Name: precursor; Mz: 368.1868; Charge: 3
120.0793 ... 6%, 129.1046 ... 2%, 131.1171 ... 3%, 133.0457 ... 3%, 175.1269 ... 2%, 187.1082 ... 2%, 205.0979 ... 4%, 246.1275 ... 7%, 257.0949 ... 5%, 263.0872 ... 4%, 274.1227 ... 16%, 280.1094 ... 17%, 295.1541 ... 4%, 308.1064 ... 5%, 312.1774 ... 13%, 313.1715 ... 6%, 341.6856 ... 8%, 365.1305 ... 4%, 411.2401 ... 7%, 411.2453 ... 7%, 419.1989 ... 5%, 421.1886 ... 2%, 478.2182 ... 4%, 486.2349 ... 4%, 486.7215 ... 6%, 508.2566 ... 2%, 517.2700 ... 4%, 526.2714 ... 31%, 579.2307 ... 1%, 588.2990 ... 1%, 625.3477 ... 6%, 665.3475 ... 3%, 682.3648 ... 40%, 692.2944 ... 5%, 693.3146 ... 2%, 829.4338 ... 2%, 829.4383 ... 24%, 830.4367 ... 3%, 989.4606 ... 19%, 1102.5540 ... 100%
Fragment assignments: {"312.1774": "y_2 +HR", "411.2453": "y_3 +V", "526.2714": "y_4 +D", "625.3477": "y_5 +V", "313.1715": "y_5++", "682.3648": "y_6 +G", "341.6856": "y_6++", "829.4338": "y_7 +F", "989.4606": "y_8 +C(+57.02)", "274.1227": "b_2 +LC(+57.02)", "421.1886": "b_3 +F", "478.2182": "b_4 +G", "692.2944": "b_6 +VD", "295.1541": "y_2-NH3", "508.2566": "y_4-H2O", "665.3475": "y_6-NH3", "486.2349": "y_8-H2O++", "486.7215": "y_8-NH3++", "246.1275": "a_2", "205.0979": "internal-FG", "280.1094": "internal-C(+57.02)F-CO", "308.1064": "internal-C(+57.02)F", "120.0793": "immonium F"}
Proposed sequence: LC(+57.02)FGVDVHR (prob. 0.99)
PTMs: carbamidomethylation on C2 | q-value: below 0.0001

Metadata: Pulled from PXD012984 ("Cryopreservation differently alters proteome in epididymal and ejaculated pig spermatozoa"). The sample is from Sus scrofa domesticus. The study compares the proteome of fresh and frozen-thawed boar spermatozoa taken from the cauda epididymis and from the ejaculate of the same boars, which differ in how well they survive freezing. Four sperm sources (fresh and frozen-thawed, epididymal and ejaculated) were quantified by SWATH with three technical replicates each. Recorded for this sample: material: spermatozoa. The proteins had been digested by trypsin. The spectra were recorded on TripleTOF 5600.